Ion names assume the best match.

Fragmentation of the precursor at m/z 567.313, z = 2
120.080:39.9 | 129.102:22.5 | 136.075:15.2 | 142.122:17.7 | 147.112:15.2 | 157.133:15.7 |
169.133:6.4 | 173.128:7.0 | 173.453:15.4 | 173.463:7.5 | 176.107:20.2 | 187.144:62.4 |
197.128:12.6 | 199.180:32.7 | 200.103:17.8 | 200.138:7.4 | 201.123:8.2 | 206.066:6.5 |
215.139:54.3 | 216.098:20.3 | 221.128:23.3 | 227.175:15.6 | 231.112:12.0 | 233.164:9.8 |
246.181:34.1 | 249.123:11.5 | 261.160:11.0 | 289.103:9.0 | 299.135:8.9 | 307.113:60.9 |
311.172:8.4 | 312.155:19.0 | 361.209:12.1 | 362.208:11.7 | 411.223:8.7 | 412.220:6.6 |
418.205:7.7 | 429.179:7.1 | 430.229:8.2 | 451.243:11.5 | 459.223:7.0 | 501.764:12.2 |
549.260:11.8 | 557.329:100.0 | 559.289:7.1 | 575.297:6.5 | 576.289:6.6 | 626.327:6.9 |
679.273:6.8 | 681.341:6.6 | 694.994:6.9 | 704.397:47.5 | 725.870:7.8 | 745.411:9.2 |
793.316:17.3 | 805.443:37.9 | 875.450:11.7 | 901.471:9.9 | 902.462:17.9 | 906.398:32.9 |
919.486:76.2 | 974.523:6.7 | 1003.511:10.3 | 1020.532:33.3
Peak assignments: 147.112 -> y1 +K, 246.181 -> y2 +V, 361.209 -> y3 +D, 557.329 -> y5 +PV, 704.397 -> y6 +F, 805.443 -> y7 +T, 919.486 -> y8 +N, 1020.532 -> y9 +T, 215.139 -> b2 +IT, 430.229 -> b4 +NT, 129.102 -> y1-H2O, 901.471 -> y8-H2O, 902.462 -> y8-NH3, 451.243 -> y8-H2O^2+, 1003.511 -> y9-NH3, 501.764 -> y9-H2O^2+, 197.128 -> b2-H2O, 311.172 -> b3-H2O, 312.155 -> b3-NH3, 412.220 -> b4-H2O, 559.289 -> b5-H2O, 187.144 -> a2, 216.098 -> int(TN), 221.128 -> int(TF-CO), 231.112 -> int(TF-H2O), 249.123 -> int(TF), 411.223 -> int(PVDV), 459.223 -> int(FPVD), 120.080 -> imm. F
Proposed peptide: ITNTFPVDVK
Match probability: 0.99
Modified residues: none | Molecular formula: C52H84N12O16 | Bonds covered: 8 of 9 | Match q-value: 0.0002 | Order not fixed by the main ion series: P6-V7

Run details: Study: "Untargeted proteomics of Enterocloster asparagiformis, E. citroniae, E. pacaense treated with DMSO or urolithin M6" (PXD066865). The sample: material: cell lysate; treatment: vehicle (DMSO); time: 4 h. The sample was digested using trypsin. Spectra from Orbitrap Fusion.